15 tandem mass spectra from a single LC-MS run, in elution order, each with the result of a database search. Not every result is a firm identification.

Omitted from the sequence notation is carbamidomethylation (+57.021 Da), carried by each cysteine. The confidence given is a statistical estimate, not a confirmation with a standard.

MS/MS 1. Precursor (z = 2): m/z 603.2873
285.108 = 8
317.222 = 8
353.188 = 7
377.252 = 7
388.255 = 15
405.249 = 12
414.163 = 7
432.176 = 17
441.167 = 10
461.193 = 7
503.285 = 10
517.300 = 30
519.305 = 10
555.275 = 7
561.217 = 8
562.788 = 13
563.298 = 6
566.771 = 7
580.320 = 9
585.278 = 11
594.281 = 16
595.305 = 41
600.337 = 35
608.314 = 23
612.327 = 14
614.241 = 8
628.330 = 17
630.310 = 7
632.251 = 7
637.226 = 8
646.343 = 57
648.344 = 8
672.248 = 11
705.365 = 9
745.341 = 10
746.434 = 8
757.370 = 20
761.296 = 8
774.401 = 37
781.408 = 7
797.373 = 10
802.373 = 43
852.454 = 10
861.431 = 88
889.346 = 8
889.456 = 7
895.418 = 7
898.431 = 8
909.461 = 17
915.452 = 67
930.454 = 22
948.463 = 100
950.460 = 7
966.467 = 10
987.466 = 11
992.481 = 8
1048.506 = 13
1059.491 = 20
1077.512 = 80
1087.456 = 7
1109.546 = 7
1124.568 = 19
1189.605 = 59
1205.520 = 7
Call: GAESSQEEALGK
Certainty: 0.99
Next best: none
Mods: none; Molecular formula: C48H80N14O22; Calculated mass: 1204.5572 Da; Mass error: +2.4 ppm; Bond coverage: 8 of 11
Labelled peaks:
y9: 948.463
y8: 861.431
y10: 1077.512
y6: 646.343
y7: 774.401
y5: 517.300
y9-H2O: 930.454
y7-NH3: 757.370
y10-H2O: 1059.491
y6-H2O: 628.330
b5: 432.176
precursor-H2O++: 594.281
y4: 388.255
b7-NH3: 672.248
y3: 317.222
b9: 889.346
b5-H2O: 414.163

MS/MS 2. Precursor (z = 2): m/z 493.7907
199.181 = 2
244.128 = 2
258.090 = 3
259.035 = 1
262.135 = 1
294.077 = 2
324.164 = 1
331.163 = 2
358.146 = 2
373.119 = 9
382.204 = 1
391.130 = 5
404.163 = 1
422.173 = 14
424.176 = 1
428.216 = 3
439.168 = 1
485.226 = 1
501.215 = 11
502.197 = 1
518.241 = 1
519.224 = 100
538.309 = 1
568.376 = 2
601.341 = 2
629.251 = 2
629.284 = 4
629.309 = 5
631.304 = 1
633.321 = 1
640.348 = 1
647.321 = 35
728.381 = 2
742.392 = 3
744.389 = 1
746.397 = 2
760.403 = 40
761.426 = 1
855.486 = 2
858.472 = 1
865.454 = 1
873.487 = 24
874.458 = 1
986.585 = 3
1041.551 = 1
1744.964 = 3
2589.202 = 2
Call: ILLKPCDK
Certainty: 0.99
Next best: none
Mods: only the fixed ones; Molecular formula: C44H79N11O12S; Calculated mass: 985.5630 Da; Mass error: +3.9 ppm; Bond coverage: 6 of 7
Labelled peaks:
y4: 519.224
y6: 760.403
y5: 647.321
y7: 873.487
y3: 422.173
y4-H2O: 501.215
internal-PCD: 373.119
y5-H2O: 629.309
y6-H2O: 742.392
internal-PC: 258.090
y2-H2O: 244.128
a2: 199.181
y7-H2O: 855.486
y4-NH3: 502.197
y3-H2O: 404.163
y5++: 324.164
y2: 262.135

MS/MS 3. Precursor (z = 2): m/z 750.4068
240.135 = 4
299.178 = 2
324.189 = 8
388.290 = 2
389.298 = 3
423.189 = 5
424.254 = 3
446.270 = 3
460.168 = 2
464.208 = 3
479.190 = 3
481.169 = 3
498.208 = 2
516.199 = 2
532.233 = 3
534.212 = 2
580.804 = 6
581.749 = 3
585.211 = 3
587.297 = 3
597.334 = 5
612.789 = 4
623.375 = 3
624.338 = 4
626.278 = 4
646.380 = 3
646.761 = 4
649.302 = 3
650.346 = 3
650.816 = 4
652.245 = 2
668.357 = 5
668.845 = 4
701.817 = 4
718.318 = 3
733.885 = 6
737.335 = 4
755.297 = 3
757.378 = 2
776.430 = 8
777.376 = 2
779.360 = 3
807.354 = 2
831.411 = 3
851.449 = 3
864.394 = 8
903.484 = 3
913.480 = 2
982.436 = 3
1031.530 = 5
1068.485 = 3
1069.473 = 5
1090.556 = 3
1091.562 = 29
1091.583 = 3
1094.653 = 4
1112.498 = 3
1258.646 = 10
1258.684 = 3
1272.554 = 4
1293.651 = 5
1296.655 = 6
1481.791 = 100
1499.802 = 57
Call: QLVQQQEEEKIK
Certainty: 0.90
Next best: none
Mods: none; Molecular formula: C64H110N18O23; Calculated mass: 1498.7991 Da; Mass error: -0.0 ppm; Bond coverage: 5 of 11
Labelled peaks:
precursor: 1499.802
y10: 1258.646
b3-NH3: 324.189
b11-H2O++: 668.357
y8: 1031.530
b5: 597.334
b11-NH3++: 668.845
y5: 646.380
y7: 903.484
y3: 388.290

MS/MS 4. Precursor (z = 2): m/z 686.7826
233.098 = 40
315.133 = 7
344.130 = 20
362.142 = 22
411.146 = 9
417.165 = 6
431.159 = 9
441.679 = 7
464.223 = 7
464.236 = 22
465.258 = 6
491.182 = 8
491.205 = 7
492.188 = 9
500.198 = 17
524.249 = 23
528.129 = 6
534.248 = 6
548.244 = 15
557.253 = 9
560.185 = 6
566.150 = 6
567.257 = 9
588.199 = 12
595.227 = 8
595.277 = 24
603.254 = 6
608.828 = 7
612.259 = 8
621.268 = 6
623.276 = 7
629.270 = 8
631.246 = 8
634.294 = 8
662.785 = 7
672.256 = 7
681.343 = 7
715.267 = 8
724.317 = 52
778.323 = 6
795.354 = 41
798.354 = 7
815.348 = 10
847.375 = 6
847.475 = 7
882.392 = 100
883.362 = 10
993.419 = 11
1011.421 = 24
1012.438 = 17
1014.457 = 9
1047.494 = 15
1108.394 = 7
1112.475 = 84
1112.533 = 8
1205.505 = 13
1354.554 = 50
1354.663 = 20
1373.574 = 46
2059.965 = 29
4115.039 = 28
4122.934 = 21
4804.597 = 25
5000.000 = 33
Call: METESAEMSETK
Certainty: 0.99
Next best: none
Mods: none; Molecular formula: C53H89N13O25S2; Calculated mass: 1371.5534 Da; Mass error: -2.0 ppm; Bond coverage: 8 of 11
Labelled peaks:
y8: 882.392
y10: 1112.475
y6: 724.317
y7: 795.354
a2: 233.098
y9: 1011.421
y5: 595.277
y4: 464.236
b3: 362.142
b3-H2O: 344.130
y9-H2O: 993.419
b4: 491.182
b6-H2O: 631.246
y11-H2O++: 612.259
y11++: 621.268
internal-ESAE: 417.165
y7-NH3: 778.323

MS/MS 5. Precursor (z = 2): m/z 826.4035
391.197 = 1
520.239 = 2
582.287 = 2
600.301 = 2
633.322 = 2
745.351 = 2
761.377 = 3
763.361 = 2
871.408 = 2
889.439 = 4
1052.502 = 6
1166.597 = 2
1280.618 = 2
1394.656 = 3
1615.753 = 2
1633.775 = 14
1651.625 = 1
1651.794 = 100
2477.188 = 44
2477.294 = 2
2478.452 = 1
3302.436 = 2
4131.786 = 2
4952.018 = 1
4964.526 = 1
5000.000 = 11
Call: EKNDIYQQLESER
Certainty: 0.45
Next best: EKNDLYQQLESER (confidence 0.45)
I/L variants: identical fragment masses.
Labelled peaks (best match):
precursor: 1651.794
y8: 1052.502
y7: 889.439
y11: 1394.656
y6: 761.377
b6: 763.361
y5: 633.322
y4: 520.239
b5-H2O: 582.287
b5: 600.301
y10: 1280.618
b6-H2O: 745.351
y3: 391.197

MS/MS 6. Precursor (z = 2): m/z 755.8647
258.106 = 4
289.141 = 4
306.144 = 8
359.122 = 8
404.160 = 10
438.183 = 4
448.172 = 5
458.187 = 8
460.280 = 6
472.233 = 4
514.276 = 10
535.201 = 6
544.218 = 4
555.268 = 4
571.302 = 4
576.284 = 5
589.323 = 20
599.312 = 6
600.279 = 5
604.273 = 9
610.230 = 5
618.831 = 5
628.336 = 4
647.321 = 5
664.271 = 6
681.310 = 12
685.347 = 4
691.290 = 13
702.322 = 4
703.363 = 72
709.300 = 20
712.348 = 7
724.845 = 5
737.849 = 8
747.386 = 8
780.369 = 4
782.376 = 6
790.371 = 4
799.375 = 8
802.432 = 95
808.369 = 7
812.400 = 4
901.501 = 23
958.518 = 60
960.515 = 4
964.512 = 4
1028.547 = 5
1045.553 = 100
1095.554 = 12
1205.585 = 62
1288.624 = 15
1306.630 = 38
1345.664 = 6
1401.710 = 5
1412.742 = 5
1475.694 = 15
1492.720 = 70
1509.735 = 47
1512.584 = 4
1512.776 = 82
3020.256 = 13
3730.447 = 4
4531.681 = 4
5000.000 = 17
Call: GFTCSGVVNEDVVK
Certainty: 0.99
Next best: none
Mods: only the fixed ones; Molecular formula: C64H103N17O23S; Calculated mass: 1509.7133 Da; Mass error: +1.0 ppm; Bond coverage: 9 of 13
Labelled peaks:
y10: 1045.553
y7: 802.432
y6: 703.363
y11: 1205.585
y9: 958.518
y12: 1306.630
y8: 901.501
y5: 589.323
b7: 709.300
y12-H2O: 1288.624
b7-H2O: 691.290
y10-H2O++: 514.276
internal-CSGV: 404.160
internal-NED: 359.122
b3: 306.144
internal-VNED: 458.187
b8: 808.369
y4: 460.280
b5-H2O: 535.201
b6: 610.230
a8: 780.369
y5-H2O: 571.302
y6-H2O: 685.347

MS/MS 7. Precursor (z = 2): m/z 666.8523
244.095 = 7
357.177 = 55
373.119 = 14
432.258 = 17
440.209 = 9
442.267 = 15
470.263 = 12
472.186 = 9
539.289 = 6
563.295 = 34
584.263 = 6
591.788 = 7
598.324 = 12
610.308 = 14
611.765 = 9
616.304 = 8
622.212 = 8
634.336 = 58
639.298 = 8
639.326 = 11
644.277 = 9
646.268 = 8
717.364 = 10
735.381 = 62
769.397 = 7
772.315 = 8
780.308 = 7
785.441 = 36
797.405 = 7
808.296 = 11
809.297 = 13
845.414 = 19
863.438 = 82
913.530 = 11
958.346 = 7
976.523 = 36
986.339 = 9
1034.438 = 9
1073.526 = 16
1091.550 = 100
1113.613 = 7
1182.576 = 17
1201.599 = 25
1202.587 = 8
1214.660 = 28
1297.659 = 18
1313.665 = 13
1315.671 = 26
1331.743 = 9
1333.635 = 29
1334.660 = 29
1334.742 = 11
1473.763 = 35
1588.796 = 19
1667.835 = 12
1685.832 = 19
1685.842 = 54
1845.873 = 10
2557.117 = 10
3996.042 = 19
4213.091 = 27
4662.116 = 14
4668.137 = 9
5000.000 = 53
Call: LQDLQTAMGISR
Certainty: 0.99
Next best: none
Mods: none; Molecular formula: C55H97N17O19S; Calculated mass: 1331.6867 Da; Mass error: +2.5 ppm; Bond coverage: 8 of 11
Labelled peaks:
y10: 1091.550
y8: 863.438
y7: 735.381
y6: 634.336
b3: 357.177
y9: 976.523
y5: 563.295
y11-H2O: 1201.599
y4: 432.258
a4: 442.267
y11++: 610.308
b4: 470.263
b5: 598.324
y7-H2O: 717.364
y11-NH3: 1202.587
internal-QD: 244.095

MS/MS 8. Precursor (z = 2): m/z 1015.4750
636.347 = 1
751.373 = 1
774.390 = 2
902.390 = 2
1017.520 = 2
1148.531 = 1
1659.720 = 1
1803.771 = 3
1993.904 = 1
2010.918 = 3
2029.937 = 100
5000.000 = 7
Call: LLGSHQDMGMWGHEYIR
Certainty: 0.90
Next best: none
Mods: none; Molecular formula: C89H132N26O25S2; Calculated mass: 2028.9298 Da; Mass error: +2.8 ppm; Bond coverage: 6 of 16
Labelled peaks:
precursor: 2029.937
y15: 1803.771
y15++: 902.390
y6: 774.390
y9: 1148.531
b6: 636.347
y13: 1659.720
b7: 751.373

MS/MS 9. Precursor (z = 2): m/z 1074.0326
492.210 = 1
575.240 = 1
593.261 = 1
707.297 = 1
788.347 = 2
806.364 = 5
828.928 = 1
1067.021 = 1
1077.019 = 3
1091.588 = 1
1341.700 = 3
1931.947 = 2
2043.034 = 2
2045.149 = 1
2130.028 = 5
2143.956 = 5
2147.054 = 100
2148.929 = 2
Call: TNFETNVSYSSAETIDKLK
Certainty: 0.90
Next best: none
Mods: none; Molecular formula: C93H147N23O35; Calculated mass: 2146.0430 Da; Mass error: +3.6 ppm; Bond coverage: 6 of 18
Labelled peaks:
precursor: 2147.054
b7: 806.364
y12: 1341.700
y17: 1931.947
b7-H2O: 788.347
b6: 707.297
b5: 593.261
b5-H2O: 575.240
y10: 1091.588
b4: 492.210

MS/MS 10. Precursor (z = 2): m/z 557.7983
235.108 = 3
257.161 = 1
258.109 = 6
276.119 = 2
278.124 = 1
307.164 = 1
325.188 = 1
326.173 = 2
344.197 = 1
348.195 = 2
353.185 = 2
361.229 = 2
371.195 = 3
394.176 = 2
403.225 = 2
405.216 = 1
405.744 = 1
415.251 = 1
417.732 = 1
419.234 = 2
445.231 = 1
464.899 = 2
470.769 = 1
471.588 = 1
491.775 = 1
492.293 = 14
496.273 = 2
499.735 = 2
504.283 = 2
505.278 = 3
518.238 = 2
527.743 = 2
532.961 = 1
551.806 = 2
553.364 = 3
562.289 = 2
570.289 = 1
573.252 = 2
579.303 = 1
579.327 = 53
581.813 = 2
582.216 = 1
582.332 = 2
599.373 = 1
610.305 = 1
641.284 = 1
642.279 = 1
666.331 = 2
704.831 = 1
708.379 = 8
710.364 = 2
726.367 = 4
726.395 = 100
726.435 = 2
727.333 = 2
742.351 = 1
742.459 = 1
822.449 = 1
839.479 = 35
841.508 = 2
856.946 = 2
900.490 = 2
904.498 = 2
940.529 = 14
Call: SSTLFSFAVR
Certainty: 0.99
Next best: none
Mods: none; Molecular formula: C51H79N13O15; Calculated mass: 1113.5819 Da; Mass error: +0.2 ppm; Bond coverage: 5 of 9
Labelled peaks:
y6: 726.395
y5: 579.327
y7: 839.479
y8: 940.529
y4: 492.293
y6-H2O: 708.379
b3-H2O: 258.109
b4-H2O: 371.195
internal-FS: 235.108
y9-H2O++: 505.278
b3: 276.119
internal-LFS: 348.195
y2-NH3: 257.161
y7-NH3: 822.449
y8++: 470.769
internal-SFAV: 405.216

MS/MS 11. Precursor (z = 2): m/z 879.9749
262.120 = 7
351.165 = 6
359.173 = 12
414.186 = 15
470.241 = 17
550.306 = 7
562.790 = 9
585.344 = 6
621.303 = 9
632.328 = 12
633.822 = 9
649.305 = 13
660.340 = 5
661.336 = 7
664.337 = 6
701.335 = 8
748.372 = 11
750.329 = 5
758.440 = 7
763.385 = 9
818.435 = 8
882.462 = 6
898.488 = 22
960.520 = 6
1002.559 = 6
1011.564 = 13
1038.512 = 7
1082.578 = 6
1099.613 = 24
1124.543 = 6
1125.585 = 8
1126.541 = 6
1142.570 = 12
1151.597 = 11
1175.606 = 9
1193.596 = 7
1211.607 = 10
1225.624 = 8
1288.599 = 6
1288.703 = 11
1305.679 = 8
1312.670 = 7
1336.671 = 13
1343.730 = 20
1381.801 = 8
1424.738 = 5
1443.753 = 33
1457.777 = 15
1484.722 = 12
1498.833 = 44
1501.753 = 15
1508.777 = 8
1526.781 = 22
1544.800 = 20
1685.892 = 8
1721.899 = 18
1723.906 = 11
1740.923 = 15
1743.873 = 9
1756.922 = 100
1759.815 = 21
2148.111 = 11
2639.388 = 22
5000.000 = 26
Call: TSLNPFPALSNIDTLR
Certainty: 0.90
Next best: none
Mods: none; Molecular formula: C78H127N21O25; Calculated mass: 1757.9312 Da; Mass error: +2.3 ppm; Bond coverage: 6 of 15
Labelled peaks:
y10: 1099.613
y12: 1343.730
y13: 1457.777
b11: 1142.570
y7: 818.435
y10++: 550.306
y9: 1002.559
y10-NH3: 1082.578
b6: 660.340
Looks chimeric with: FNPLLTNVIVAGMENK/2 at m/z 880.48, with b2 262.120, b3 359.173, y9 960.520, y11 1175.606, y14 1498.833

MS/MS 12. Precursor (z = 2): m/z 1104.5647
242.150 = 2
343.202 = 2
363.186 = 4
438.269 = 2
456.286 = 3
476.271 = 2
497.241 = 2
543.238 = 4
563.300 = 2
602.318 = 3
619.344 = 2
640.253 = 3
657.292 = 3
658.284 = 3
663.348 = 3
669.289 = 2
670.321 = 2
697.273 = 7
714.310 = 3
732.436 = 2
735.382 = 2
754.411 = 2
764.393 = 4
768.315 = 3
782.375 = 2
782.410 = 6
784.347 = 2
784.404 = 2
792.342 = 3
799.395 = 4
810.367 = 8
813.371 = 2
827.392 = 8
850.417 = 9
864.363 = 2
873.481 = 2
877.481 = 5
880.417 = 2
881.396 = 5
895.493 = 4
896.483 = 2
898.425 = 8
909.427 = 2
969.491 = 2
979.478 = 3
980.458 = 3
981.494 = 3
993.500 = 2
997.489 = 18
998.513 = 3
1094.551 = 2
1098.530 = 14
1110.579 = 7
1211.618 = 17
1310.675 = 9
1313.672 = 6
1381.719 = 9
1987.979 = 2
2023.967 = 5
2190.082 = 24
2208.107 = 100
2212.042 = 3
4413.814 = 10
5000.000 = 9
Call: IANDENGLAALVFDSTTLTDK
Certainty: 0.90
Next best: none
Mods: none; Molecular formula: C95H154N24O36; Calculated mass: 2207.0958 Da; Mass error: +8.6 ppm; Bond coverage: 9 of 20
Labelled peaks:
precursor: 2208.107
y13: 1381.719
y12: 1310.675
b9: 898.425
b8-NH3: 810.367
b8: 827.392
b7-NH3: 697.273
y19: 2023.967
b9-NH3: 881.396
b5: 543.238
y3: 363.186
a8: 799.395
b6-NH3: 640.253
b7: 714.310
b6: 657.292
internal-GLA: 242.150
y4: 476.271
y8: 880.417

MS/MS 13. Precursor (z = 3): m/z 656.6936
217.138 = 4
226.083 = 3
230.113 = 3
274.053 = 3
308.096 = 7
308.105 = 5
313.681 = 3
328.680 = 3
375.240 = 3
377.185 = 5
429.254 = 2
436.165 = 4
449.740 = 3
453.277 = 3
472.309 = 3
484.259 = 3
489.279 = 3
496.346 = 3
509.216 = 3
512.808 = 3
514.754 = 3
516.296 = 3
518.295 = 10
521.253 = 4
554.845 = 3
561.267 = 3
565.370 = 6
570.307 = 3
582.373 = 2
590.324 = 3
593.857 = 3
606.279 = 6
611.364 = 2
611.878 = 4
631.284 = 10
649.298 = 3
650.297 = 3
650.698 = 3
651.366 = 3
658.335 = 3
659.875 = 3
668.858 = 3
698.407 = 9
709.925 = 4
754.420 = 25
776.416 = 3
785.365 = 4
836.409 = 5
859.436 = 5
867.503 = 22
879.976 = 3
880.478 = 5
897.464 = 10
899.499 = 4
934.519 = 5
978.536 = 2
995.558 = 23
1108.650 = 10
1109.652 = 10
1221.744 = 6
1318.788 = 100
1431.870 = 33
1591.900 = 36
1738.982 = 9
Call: TGAFCLPILQIVHETLR
Certainty: 0.99
Next best: none
Mods: only the fixed ones; Molecular formula: C89H146N24O24S; Calculated mass: 1967.0663 Da; Mass error: -3.7 ppm; Bond coverage: 10 of 16
Labelled peaks:
y11: 1318.788
y13: 1591.900
y12: 1431.870
y6: 754.420
y8: 995.558
y7: 867.503
y4: 518.295
y9 isotope: 1109.652
y9: 1108.650
y14: 1738.982
internal-PILQI: 565.370
y10: 1221.744
b4: 377.185
internal-FC: 308.105
internal-GAFC: 436.165
b6: 650.297
b3: 230.113
precursor-H2O+++: 650.698
y8-H2O++: 489.279
internal-CLPI: 484.259
y10++: 611.364
y8-NH3: 978.536

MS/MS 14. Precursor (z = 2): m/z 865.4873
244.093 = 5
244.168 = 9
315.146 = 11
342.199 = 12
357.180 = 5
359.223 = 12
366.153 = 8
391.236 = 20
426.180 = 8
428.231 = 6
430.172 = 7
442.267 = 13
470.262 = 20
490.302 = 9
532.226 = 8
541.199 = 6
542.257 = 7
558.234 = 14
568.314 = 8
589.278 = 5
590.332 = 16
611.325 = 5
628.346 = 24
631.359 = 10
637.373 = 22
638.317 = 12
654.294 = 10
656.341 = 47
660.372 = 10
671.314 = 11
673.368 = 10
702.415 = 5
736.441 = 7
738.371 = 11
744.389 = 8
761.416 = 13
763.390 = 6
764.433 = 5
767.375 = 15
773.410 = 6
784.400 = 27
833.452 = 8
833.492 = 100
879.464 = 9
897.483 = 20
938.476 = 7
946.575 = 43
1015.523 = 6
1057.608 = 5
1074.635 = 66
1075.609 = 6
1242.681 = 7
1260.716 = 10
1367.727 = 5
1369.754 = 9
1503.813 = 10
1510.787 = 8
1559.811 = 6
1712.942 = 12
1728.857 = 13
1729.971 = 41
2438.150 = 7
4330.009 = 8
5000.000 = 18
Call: ILDQWQLPVFVFPK
Certainty: 0.50
Next best: LIDQWQLPVFVFPK (confidence 0.50)
I/L variants: identical fragment masses.
Labelled peaks (best match):
y7: 833.492
y9: 1074.635
b5: 656.341
y8: 946.575
precursor: 1729.971
b6: 784.400
a5: 628.346
y5: 637.373
b4: 470.262
b7: 897.483
y3: 391.236
internal-PVFVF: 590.332
b6-NH3: 767.375
internal-DQWQ: 558.234
a4: 442.267
b3: 342.199
internal-QW: 315.146
y12: 1503.813
y10: 1260.716
y4: 490.302
b7-H2O: 879.464
y2: 244.168
internal-DQW: 430.172
y6: 736.441
internal-WQL: 428.231
internal-DQ: 244.093
y9-NH3: 1057.608
internal-LDQ: 357.180

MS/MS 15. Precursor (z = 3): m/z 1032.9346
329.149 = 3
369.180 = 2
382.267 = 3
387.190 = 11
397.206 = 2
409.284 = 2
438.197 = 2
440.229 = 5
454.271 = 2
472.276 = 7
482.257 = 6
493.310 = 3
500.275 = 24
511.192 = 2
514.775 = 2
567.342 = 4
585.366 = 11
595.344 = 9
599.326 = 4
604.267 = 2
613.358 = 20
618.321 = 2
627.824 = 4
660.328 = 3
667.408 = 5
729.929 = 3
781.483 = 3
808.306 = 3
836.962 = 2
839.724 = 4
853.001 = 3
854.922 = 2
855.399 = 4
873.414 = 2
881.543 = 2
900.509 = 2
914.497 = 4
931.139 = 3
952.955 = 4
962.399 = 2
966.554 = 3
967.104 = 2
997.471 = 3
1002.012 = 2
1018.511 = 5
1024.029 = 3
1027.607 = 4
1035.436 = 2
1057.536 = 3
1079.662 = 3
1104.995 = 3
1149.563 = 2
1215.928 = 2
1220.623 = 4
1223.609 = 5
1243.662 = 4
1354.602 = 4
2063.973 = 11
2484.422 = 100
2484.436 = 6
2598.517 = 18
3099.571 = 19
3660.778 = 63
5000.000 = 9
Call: GELSLIPTELIILTPTLHQLPSLHYGLK
Certainty: 0.60
Next best: none
Labelled peaks:
y22: 2484.422
b5: 500.275
b6: 613.358
b4: 387.190
a6: 585.366
b6-H2O: 595.344
a5: 472.276
b5-H2O: 482.257
internal-PTELII: 667.408
y8: 914.497
y9: 1027.607
y16-H2O++: 900.509
b4-H2O: 369.180

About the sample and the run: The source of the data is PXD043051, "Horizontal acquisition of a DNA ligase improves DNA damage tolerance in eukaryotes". The analysed material came from Adineta vaga. Experimental condition: material: whole animal soluble protein extract. Protease for the digest: trypsin. These spectra were measured on timsTOF Pro.